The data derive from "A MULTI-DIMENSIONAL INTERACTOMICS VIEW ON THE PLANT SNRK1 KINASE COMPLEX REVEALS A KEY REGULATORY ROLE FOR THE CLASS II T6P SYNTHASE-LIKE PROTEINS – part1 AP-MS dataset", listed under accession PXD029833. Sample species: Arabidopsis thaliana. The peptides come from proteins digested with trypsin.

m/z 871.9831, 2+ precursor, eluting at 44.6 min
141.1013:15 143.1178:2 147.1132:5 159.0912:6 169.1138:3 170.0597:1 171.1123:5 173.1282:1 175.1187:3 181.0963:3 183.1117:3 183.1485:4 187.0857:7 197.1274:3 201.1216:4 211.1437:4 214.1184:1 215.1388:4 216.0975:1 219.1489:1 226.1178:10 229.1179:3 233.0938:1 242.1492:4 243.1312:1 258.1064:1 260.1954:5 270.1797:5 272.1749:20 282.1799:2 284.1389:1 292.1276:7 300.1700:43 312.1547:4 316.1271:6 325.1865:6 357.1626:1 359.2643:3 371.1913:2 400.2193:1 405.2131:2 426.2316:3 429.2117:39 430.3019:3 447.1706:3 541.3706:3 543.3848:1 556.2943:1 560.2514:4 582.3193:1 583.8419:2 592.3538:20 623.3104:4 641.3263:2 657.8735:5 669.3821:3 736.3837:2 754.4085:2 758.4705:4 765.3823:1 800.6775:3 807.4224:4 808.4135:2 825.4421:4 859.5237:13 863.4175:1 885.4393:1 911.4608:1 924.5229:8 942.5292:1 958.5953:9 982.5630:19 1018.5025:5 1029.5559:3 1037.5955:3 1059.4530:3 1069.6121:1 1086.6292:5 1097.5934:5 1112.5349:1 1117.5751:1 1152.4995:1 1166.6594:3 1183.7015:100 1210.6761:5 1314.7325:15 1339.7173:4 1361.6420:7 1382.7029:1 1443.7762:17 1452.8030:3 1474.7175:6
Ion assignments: 143.1178: int(AV-CO) | 147.1132: y1 | 159.0912: Imm-W | 171.1123: int(AV) | 173.1282: int(VT-CO) | 183.1117: int(VT-H2O) | 197.1274: int(TI-H2O) | 201.1216: int(VT) | 215.1388: int(TI) | 216.0975: int(TN) | 226.1178: int(PQ) | 260.1954: y2 | 272.1749: a2 | 300.1700: b2 | 316.1271: int(WE) | 325.1865: int(PQV) | 359.2643: y3 | 400.2193: int(NTIA) | 426.2316: int(PQVT) | 429.2117: b3 | 430.3019: y4 | 447.1706: int(WEM) | 543.3848: y5 | 560.2514: b4 | 583.8419: y11-NH3^2 | 592.3538: y11^2 | 641.3263: int(PQVTNT) | 657.8735: y12^2 | 758.4705: y7 | 859.5237: y8 | 958.5953: y9 | 1069.6121: y10-NH3 | 1183.7015: y11 | 1314.7325: y12 | 1443.7762: y13
Candidates:
  LWEMPQVTNTIAVLK [99%]
Calculated mass: 1741.9437 Da; Intensity explained: 65%; Bonds covered: 11 of 14; Observed mass: 1741.952 Da